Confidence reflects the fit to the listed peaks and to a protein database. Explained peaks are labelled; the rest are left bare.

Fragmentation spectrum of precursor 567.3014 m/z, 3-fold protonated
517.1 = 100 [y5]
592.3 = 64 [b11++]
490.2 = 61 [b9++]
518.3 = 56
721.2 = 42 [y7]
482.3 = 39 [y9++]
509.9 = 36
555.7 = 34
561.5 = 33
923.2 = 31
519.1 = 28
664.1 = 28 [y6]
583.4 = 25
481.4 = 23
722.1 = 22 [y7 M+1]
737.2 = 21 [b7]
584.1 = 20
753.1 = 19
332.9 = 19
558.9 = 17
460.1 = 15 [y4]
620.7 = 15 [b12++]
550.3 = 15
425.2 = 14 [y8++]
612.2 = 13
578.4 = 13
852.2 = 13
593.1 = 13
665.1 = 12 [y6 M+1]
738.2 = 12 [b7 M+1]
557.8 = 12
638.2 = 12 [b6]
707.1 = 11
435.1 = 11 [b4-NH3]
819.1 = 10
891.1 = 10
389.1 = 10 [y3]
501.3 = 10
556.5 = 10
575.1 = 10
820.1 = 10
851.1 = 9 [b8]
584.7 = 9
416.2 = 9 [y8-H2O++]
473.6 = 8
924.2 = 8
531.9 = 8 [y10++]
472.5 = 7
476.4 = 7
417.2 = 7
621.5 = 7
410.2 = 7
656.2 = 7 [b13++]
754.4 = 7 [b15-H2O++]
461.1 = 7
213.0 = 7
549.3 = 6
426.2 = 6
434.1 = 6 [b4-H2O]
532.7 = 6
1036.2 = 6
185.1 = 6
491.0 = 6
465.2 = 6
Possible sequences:
  TNVHSVVNQGFGATIR, very high
PTMs: none
Elemental formula: C73H118N24O23
Precursor mass error: +1.3 ppm
Matched intensity: 46%
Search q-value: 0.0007
Order taken from the database: T1-V6, T14-R16

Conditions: Digestion: trypsin. Method used for fragmentation: CID. Expect fragment mass errors of up to 0.5 m/z.